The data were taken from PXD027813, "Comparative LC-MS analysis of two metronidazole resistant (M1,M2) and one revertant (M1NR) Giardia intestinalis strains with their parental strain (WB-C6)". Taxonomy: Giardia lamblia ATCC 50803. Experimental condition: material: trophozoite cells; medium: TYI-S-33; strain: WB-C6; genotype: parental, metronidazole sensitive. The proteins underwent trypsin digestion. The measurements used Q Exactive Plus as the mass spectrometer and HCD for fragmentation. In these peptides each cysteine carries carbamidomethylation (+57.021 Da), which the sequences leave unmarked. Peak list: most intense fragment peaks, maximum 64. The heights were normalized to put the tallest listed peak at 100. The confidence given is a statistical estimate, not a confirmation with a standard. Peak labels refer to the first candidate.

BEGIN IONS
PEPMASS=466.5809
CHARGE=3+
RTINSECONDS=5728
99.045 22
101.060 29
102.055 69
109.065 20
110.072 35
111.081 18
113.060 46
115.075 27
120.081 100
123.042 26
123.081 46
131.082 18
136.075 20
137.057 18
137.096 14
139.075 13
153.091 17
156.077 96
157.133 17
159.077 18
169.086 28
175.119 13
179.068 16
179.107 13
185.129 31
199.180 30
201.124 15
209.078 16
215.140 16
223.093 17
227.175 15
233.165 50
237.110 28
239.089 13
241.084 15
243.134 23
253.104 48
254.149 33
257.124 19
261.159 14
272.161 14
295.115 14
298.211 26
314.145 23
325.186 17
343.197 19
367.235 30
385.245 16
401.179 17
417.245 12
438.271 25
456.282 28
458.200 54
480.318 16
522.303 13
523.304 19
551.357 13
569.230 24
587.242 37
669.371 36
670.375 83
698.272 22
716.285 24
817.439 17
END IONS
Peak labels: y1 +H (156.08) | y2 +T (257.12) | y3 +G (314.15) | y4 +S (401.18) | y5 +G (458.20) | y6 +E (587.24) | y7 +E (716.29) | b2 +AS (159.08) | b3 +I (272.16) | b4 +I (385.25) | b5 +A (456.28) | y6-H2O (569.23) | y7-H2O (698.27) | b3-H2O (254.15) | b4-H2O (367.24) | b5-H2O (438.27) | b6-H2O (551.36) | a2 (131.08) | internal-IIA (298.21) | immonium E (102.06) | immonium H (110.07)
Matches:
1) ASIIALLEEGSGTH: 99%
Calculated monoisotopic mass: 1396.7198 Da | Mass error: +0.8 ppm | Intensity explained: 37% | Bond coverage: 11 of 13 | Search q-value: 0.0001 | From protein: Ankyrin repeat protein 1 (GL50803_00103807, A8B619) | Position in protein: 933-946 | Neutral mass: 1396.721 Da | Residues whose order the peaks leave open: A1-S2